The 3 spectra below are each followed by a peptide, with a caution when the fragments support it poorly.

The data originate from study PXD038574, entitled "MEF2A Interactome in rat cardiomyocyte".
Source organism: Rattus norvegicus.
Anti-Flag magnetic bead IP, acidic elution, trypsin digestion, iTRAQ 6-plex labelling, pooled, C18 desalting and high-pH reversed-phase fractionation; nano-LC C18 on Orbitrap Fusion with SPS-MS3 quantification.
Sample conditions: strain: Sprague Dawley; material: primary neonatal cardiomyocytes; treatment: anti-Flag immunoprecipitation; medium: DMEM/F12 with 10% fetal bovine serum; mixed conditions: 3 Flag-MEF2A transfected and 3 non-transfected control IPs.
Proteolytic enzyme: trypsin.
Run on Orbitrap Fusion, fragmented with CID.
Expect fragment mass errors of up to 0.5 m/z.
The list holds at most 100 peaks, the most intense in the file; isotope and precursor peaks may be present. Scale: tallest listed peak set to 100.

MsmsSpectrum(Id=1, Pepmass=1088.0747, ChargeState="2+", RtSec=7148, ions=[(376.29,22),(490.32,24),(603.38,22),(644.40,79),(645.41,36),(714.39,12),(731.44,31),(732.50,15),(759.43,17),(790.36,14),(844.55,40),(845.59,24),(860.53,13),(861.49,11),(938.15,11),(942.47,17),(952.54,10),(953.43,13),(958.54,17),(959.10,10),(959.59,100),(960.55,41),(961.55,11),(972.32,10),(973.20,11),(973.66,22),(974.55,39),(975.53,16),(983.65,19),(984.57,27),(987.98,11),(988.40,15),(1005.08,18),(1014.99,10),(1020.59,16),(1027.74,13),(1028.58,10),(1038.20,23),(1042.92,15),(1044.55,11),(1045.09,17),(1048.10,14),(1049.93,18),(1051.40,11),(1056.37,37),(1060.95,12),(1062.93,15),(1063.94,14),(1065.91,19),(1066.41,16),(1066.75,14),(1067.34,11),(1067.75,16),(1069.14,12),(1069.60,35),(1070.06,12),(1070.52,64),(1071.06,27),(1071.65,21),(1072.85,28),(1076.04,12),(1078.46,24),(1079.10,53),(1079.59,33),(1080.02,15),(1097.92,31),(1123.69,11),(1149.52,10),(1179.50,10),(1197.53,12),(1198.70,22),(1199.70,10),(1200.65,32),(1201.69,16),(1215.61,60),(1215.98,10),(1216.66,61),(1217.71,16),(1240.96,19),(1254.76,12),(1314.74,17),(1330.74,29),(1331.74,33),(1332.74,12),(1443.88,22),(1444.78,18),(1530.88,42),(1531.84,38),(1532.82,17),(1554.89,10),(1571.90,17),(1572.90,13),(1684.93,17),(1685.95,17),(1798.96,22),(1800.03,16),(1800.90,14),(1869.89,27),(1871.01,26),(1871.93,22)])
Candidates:
#1 (itraq8)-ANLQIDQINTDLNLER isolated at M+1: 85%
#2 anything else: 15%
PTMs: an iTRAQ 8-plex tag on the N-terminus; Monoisotopic mass: 2173.1646 Da; Protein: Myosin-9 (Myh9, Q62812); Residues: 1756-1771; Species: Rattus norvegicus
Assignments: 959.59 (b(6)), 644.40 (y(5)), 1215.61 (y(10)), 1530.88 (b(11)), 960.55 (b(6) M+1), 844.55 (b(5)), 974.55 (y(8)), 1531.84 (b(11) M+1), 645.41 (y(5) M+1), 1069.60 (b(7)-H2O), 1200.65 (b(8)), 731.44 (b(4)), 1330.74 (y(11)), 845.59 (b(5) M+1), 490.32 (b(2)), 603.38 (b(3)), 1798.96 (y(15)), 1443.88 (y(12)), 376.29 (b(1)), 1444.78 (y(12) M+1), 1314.74 (b(9)), 1571.90 (y(13)), 1685.95 (y(14) M+1), 1684.93 (y(14)), 942.47 (b(6)-NH3), 759.43 (y(6)), 975.53 (y(8) M+1), 1800.03 (y(15) M+1), 1201.69 (b(8) M+1), 732.50 (b(4) M+1), 860.53 (y(7)), 1572.90 (y(13) M+1), 714.39 (b(4)-NH3)

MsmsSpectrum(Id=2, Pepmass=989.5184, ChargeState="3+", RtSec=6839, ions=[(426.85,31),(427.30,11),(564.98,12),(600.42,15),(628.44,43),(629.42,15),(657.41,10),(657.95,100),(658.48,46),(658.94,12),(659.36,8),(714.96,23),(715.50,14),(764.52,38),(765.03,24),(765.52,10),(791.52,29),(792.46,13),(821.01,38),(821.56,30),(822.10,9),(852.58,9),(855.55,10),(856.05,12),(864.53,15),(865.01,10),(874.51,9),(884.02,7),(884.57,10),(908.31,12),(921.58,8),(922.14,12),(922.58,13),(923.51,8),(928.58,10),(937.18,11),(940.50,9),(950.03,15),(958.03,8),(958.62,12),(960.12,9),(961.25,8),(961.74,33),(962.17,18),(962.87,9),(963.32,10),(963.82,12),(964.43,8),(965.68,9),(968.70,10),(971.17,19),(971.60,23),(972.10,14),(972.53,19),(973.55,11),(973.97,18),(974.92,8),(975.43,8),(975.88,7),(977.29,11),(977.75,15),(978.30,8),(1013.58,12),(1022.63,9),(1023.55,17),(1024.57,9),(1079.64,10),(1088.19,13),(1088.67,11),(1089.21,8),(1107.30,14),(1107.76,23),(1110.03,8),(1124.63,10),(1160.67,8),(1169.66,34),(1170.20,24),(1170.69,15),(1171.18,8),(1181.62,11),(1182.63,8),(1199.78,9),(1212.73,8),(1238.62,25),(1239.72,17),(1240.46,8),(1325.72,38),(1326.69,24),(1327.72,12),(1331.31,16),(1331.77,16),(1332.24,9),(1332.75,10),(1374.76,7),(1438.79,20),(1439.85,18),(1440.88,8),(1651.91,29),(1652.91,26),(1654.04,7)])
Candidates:
#1 (itraq8)-K(itraq8)DLYAN(deam)NVLSGGTTMYPGIADR isolated at M+1: 70%
#2 (itraq8)-K(itraq8)DLYANN(deam)VLSGGTTMYPGIADR isolated at M+1: 15%
Assignments, taking the likeliest candidate: 657.95 (b(6)++), 628.44 (y(6)), 1325.72 (y(13)), 764.52 (b(8)++), 821.01 (b(9)++), 1169.66 (b(16)++), 426.85 (b(2)++), 1651.91 (y(16)), 791.52 (y(7)), 1652.91 (y(16) M+1), 1238.62 (y(12)), 1326.69 (y(13) M+1), 714.96 (b(7)++), 1438.79 (y(14)), 1439.85 (y(14) M+1), 1239.72 (y(12) M+1), 1023.55 (y(9)), 600.42 (b(5)++), 629.42 (y(6) M+1), 864.53 (b(10)++), 1088.19 (b(15)++), 792.46 (y(7) M+1), 922.58 (y(8)), 564.98 (b(4)++), 1181.62 (y(11)), 1124.63 (y(10)), 1022.63 (b(14)++), 852.58 (b(2)), 965.68 (b(3)), 1024.57 (y(9) M+1), 1199.78 (b(5)), 923.51 (y(8) M+1), 921.58 (b(12)++), 1182.63 (y(11) M+1), 1160.67 (b(16)-H2O++)

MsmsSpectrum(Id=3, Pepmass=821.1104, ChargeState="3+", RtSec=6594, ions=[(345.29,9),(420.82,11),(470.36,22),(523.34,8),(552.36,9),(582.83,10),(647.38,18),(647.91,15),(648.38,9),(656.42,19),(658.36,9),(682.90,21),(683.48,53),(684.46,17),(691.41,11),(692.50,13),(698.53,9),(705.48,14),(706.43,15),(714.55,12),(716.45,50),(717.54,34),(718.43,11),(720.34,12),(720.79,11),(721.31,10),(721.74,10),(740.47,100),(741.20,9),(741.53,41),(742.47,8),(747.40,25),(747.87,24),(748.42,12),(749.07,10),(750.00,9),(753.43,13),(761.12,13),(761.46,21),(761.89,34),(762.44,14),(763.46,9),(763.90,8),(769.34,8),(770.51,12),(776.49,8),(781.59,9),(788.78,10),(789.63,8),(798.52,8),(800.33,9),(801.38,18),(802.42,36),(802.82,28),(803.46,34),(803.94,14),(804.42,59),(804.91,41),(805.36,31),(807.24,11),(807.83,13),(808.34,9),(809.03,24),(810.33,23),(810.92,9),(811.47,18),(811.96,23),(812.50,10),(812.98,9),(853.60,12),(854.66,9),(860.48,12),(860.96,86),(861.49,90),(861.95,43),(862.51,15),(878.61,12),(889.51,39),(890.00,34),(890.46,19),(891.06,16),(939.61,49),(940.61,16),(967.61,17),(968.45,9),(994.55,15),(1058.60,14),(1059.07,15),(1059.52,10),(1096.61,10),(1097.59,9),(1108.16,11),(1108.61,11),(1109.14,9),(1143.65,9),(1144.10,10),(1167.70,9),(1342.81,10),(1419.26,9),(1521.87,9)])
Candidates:
#1 (itraq8)-GIHVEVPGAEAENLGPLQVAR isolated at M+1: 90%
PTMs: an iTRAQ 8-plex tag on the N-terminus; Monoisotopic mass: 2459.3439 Da; Protein: Electron transfer flavoprotein subunit beta (Etfb, Q68FU3); Residues: 86-106; Species: Rattus norvegicus
Assignments: 740.47 (y(7)), 860.96 (b(14)++), 804.42 (b(13)++), 683.48 (y(6)), 939.61 (b(6)), 889.51 (b(15)++), 761.89 (y(15)++), 747.40 (b(12)++), 470.36 (b(6)++), 682.90 (b(11)++), 647.38 (b(10)++), 967.61 (y(9)), 940.61 (b(6) M+1), 994.55 (b(17)++), 1058.60 (b(18)++), 853.60 (y(8)), 1108.16 (b(19)++), 420.82 (b(5)++), 1096.61 (y(10)), 810.92 (y(16)++), 1521.87 (y(15)), 1167.70 (y(11)), 1143.65 (b(20)++), 345.29 (y(3)), 968.45 (y(9) M+1)